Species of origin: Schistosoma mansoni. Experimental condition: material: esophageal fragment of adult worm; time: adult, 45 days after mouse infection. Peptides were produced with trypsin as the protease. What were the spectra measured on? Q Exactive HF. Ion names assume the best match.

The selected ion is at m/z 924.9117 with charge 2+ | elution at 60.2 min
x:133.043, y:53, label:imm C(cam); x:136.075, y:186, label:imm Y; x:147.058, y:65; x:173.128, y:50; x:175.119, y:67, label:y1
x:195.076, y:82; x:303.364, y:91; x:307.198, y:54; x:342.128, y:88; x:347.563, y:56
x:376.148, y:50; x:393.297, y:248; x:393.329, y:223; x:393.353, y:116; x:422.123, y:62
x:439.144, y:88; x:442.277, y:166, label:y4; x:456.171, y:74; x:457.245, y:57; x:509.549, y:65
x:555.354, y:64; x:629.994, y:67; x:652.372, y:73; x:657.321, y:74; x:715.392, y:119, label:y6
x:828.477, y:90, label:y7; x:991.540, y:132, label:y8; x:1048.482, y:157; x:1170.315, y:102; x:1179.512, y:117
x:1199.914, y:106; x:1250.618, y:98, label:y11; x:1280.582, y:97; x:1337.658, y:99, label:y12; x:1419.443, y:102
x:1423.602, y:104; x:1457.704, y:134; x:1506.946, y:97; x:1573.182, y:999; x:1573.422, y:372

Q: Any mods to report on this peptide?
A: Yes, it carries carbamidomethylation on C3 and carbamidomethylation on C11.

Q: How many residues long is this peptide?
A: Its length is 16 residues.

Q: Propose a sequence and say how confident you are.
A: YTC(cam)SSDGSYIC(cam)LPGLR
Certainty: almost certain
Could also be: -
Likely interfering peptide: NPEDITTEEYAEFYK [z=2] - 456.171 (b4) | 457.245 (y3) | 657.321 (y5) | 1179.512 (y9)